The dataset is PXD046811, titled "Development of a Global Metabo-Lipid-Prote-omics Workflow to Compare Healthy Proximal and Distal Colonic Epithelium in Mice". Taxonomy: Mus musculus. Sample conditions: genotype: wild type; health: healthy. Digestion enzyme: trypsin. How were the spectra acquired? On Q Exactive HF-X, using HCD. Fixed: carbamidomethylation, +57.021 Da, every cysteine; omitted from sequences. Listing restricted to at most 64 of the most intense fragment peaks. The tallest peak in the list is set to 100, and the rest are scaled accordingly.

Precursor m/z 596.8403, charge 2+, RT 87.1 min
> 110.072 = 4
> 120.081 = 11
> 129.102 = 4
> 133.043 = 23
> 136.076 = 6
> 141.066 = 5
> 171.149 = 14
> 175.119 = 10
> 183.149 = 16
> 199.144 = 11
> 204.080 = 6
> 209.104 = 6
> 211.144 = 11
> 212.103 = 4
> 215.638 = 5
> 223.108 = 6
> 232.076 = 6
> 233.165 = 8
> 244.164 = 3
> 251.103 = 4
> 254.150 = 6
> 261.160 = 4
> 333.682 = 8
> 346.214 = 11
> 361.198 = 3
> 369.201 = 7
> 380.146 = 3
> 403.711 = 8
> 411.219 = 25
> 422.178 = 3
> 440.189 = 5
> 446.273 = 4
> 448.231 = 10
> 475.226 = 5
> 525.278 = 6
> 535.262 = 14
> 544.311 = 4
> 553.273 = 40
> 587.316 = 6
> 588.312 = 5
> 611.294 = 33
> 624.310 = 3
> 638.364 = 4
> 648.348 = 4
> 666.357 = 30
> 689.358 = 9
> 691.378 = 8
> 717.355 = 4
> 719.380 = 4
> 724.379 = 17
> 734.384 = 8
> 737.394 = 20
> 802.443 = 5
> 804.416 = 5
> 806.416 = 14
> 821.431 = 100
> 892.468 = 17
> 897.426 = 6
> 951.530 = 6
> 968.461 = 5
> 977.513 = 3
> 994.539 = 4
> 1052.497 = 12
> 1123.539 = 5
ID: VVFIFGPDK(carb)K, low, 40%
Assignments: 171.149 [a2], 199.144 [b2], 120.081 [F immonium], 346.214 [b3], 734.384 [y6], 587.316 [y5], 129.102 [y1-H2O], 717.355 [y6-NH3], 994.539 [y8], 977.513 [y8-NH3]